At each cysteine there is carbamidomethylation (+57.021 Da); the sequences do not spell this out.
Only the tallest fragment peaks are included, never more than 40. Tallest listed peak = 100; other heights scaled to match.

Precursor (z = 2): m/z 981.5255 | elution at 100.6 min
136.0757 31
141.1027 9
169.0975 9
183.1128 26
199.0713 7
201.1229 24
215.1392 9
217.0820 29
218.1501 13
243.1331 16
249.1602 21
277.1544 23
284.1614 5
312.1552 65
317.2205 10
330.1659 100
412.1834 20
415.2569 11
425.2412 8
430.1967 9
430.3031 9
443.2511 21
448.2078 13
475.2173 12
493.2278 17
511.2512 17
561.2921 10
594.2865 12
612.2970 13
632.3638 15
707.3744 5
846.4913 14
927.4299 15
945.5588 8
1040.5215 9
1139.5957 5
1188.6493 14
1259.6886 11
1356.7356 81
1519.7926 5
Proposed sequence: LSELYPAGGEVTISDLVAK
Conf.: 0.99
Molecular formula: C88H144N20O30; Monoisotopic mass: 1961.0357 Da; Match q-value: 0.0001; Precursor neutral mass: 1961.036 Da
Matched peaks:
136.0757: imm Y
141.1027: internal PA-28
169.0975: internal PA
183.1128: b2-18
199.0713: internal SE-18
201.1229: b2
215.1392: internal TI
217.0820: internal SE
218.1501: y2
243.1331: internal EL
249.1602: internal LY-28
277.1544: internal LY
312.1552: b3-18
317.2205: y3
330.1659: b3
412.1834: internal PAGGE
415.2569: a4
425.2412: b4-18
430.3031: y4
443.2511: b4
493.2278: internal SELY
511.2512: internal PAGGEV
632.3638: y6
846.4913: y8
945.5588: y9
1188.6493: y12
1259.6886: y13
1356.7356: y14
1519.7926: y15

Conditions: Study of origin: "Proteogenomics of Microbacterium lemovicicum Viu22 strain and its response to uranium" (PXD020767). Sample from Microbacterium sp. LEw-1055. The peptides result from digestion with trypsin. What were the spectra measured on? Q Exactive HF.